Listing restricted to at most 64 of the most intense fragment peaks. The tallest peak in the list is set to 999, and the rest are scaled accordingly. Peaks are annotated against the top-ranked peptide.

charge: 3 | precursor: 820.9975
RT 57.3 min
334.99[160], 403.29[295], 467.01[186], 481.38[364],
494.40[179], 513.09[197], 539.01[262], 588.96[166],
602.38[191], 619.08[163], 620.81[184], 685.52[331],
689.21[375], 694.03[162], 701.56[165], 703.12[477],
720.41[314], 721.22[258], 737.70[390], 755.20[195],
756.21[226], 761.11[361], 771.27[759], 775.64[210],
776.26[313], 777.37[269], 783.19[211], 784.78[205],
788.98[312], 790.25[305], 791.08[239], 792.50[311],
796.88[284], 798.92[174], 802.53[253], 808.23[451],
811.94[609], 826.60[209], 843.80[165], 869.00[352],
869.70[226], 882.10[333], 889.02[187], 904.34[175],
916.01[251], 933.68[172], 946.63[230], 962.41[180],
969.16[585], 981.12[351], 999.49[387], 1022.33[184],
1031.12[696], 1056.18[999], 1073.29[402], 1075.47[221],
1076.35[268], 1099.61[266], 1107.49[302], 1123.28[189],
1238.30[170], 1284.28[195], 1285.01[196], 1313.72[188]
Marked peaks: y3 +STK (334.99), y7 (882.10), y8 +S (969.16), y9 +S (1056.18), y10 +C[Nethylmaleimide] (1284.28), b7 (776.26), b8 +W (962.41), b8++ (481.38), b9 +N (1076.35), b10++ +T (588.96), b11++ +C[Nethylmaleimide] (703.12), b13++ +SS (790.25), b14++ +C[Nethylmaleimide] (904.34), b18++ (1107.49), a4 (467.01)
Candidates: {"DELHHSGWNTC[Nethylmaleimide]SSC[Nethylmaleimide]FGDSTK": 0.99}
Modified residues: N-ethylmaleimide on C11 and N-ethylmaleimide on C14
Chemical formula: C103H145N29O38S2
Calculated mass: 2459.9747 Da
Precursor mass error: -1.6 ppm
Share of listed intensity explained: 27%
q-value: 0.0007
Order taken from the database: D1-G7, F15-D17, T19-K20

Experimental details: The protease used was trypsin. The instrument was Orbitrap Fusion Lumos, and the fragmentation method was CID. Fragment masses are of low resolution, good to about 0.5 m/z.